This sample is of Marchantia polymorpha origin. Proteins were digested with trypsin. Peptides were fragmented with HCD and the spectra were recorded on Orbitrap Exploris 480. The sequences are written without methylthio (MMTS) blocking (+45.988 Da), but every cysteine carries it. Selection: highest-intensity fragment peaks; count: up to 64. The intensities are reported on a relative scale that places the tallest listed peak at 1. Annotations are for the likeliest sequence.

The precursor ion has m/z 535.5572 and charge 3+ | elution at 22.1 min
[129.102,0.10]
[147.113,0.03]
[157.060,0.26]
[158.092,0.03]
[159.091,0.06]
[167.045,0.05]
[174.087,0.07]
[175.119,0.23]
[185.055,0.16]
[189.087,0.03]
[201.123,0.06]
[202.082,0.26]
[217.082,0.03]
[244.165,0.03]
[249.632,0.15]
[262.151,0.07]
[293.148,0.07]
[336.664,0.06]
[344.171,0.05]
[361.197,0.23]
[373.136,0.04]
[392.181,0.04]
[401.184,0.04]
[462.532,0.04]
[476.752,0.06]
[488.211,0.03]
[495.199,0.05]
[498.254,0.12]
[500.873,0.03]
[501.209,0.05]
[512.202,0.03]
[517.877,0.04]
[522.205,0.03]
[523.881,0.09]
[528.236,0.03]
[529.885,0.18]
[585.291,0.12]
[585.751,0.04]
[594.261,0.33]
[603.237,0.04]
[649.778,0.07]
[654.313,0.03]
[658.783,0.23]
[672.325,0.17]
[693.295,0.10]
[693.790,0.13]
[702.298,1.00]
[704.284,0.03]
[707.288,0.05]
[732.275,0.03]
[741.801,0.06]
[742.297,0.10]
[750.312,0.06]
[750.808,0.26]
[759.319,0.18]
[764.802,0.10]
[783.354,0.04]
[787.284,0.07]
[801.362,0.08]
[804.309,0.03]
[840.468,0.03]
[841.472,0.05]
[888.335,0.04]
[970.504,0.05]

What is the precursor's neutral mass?
Applying (m/z − 1.00728) × 3 yields 1603.650 Da.

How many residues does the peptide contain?
Peptide length = 13 residues.

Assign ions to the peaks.
- y(1) +R, 175.12
- y(2) +W, 361.20
- y(3) +H, 498.25
- y(3)(2+), 249.63
- y(4) +S, 585.29
- y(4)(2+), 293.15
- y(5) +S, 672.33
- y(5)(2+), 336.66
- y(6) +E, 801.36
- y(6)(2+), 401.18
- y(9)(2+) +DRD, 594.26
- y(10)(2+) +E, 658.78
- y(11)(2+) +S, 702.30
- y(12)(2+) +N, 759.32
- b(2) +SN, 202.08
- b(7), 804.31
- y(1)-NH3, 158.09
- y(2)-NH3, 344.17
- y(5)-H2O, 654.31
- y(6)-H2O, 783.35
- y(6)-H2O(2+), 392.18
- y(8)-NH3(2+), 528.24
- y(9)-NH3(2+), 585.75
- y(10)-H2O(2+), 649.78
- y(11)-H2O(2+), 693.30
- y(11)-NH3(2+), 693.79
- y(12)-H2O(2+), 750.31
- y(12)-NH3(2+), 750.81
- b(2)-NH3, 185.06
- b(7)-NH3, 787.28
- a(2), 174.09
- precursor-NH3(3+), 529.89
- int(SE-CO), 189.09
- int(SE), 217.08
- int(SEDR), 488.21
- imm. W, 159.09

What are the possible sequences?
- SNSEDRDESSHWR | 0.90

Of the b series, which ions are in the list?
b2 and b7.

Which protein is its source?
IST1-like protein (AXG93_2528s1700, A0A176WPP9), residues 543 to 555; number of other genes with the same peptide: 1.

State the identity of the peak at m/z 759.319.
The signal at m/z 759.319 is annotated y(12)(2+): the last 12 residues (NSEDRDESSHWR), charge 2+.